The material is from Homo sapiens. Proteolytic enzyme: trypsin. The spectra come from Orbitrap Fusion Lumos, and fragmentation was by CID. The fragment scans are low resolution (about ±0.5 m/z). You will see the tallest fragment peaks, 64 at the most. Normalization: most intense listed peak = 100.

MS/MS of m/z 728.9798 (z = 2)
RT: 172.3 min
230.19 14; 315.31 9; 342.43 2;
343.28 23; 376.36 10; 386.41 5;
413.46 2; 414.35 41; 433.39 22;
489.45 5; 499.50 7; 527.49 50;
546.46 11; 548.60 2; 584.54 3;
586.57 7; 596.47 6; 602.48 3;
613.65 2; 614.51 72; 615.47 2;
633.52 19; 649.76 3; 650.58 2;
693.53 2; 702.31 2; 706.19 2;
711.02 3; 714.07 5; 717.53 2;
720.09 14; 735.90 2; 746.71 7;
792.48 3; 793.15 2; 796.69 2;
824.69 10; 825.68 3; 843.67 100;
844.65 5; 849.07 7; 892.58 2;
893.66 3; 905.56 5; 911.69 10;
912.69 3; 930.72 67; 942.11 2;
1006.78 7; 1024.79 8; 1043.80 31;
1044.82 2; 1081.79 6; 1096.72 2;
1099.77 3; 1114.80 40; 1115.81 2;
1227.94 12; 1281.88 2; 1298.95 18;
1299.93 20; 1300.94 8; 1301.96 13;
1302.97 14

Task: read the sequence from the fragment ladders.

The precursor ion at m/z 728.9798 carries charge 2+, so its neutral mass is 1455.945 Da.

y-ion ladder, read starting at the C-terminus, from H2O plus a proton (19.018):
y1 376.36: +357.34 = K(+229.16)
y2 433.39: +57.03 = G
y3 546.46: +113.07 = L/I
y4 633.52: +87.06 = S
y5 746.71: +113.19 = L/I
y6 843.67: +96.96 = P
y7 930.72: +87.05 = S
y8 1043.80: +113.08 = L/I
y9 1114.80: +71.00 = A
The gap from the last y ion to the whole peptide (MH+) is 342.15, which corresponds to L/I with the terminal +229.16

b-ion series, N-terminus onward, starting at 1.007 (a proton):
b1 343.28: +342.27 = L/I with the terminal +229.16
b2 414.35: +71.07 = A
b3 527.49: +113.14 = L/I
b4 614.51: +87.02 = S
b6 824.69: +210.18 = tentatively L/I + P, order unknown
b7 911.69: +87.00 = S
b8 1024.79: +113.10 = L/I
b9 1081.79: +57.00 = G
Beyond the last b ion, up to the whole peptide (MH+, less water): 357.15 = K(+229.16)

Match = (tmt)-LALSPLSLGK(tmt), mass (calc.) = 1455.943 Da. The mass differences alone cannot distinguish L from I.

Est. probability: 99%
What each peak is: 315.31 [a1], 343.28 [b1], 376.36 [y1], 386.41 [a2], 414.35 [b2], 433.39 [y2], 499.50 [a3], 527.49 [b3], 546.46 [y3], 586.57 [a4], 596.47 [b4-18], 614.51 [b4], 633.52 [y4], 693.53 [b5-18], 720.09 [precursor-18^2], 746.71 [y5], 796.69 [a6], 824.69 [b6], 843.67 [y6], 844.65 [y6+i], 893.66 [b7-18], 911.69 [b7], 930.72 [y7], 1006.78 [b8-18], 1024.79 [b8], 1043.80 [y8], 1044.82 [y8+i], 1081.79 [b9], 1114.80 [y9], 1115.81 [y9+i]